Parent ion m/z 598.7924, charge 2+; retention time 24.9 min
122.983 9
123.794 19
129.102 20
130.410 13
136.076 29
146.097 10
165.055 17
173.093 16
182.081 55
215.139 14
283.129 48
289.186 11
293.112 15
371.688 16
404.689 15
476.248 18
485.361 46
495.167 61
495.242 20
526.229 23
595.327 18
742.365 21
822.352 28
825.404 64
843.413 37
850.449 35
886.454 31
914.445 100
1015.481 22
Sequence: RPINNM[Oxidation]TATY (0.99)
Modifications: oxidation on M6
Share of listed intensity explained: 59%
Bonds covered: 5 of 9
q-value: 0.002
From protein: TRAF-type zinc finger domain-containing protein 1 (TRAFD1, O14545)
Taxon: Homo sapiens
Marked peaks: b(8) (914.445), b(7)-H2O (825.404), y(1) (182.081), y(2) (283.129), b(7) (843.413), b(8)-CH4SO (850.449), a(8) (886.454), imm Y (136.076), b(9) (1015.481), b(6) (742.365), b(5) (595.327), internal TA (173.093), b(6)^2 (371.688)

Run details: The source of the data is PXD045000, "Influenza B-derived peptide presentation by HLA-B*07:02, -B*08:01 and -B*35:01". The origin of the sample is Homo sapiens. Cryomilled cell lysis, HLA-I immunoaffinity purification with W6/32, acid elution, RP-HPLC fractionation pooled into 9 pools, iRT peptides spiked; DDA LC-MS/MS on Q Exactive Plus. The sample: strain: C1R.B*35:01; material: B-lymphoblastoid cells; genotype: transfected with HLA-B*35:01; treatment: uninfected; extract: HLA class I peptides immunopurified with W6/32 antibody; fraction: pool 2. Take into account that no protease digestion was applied to these peptides.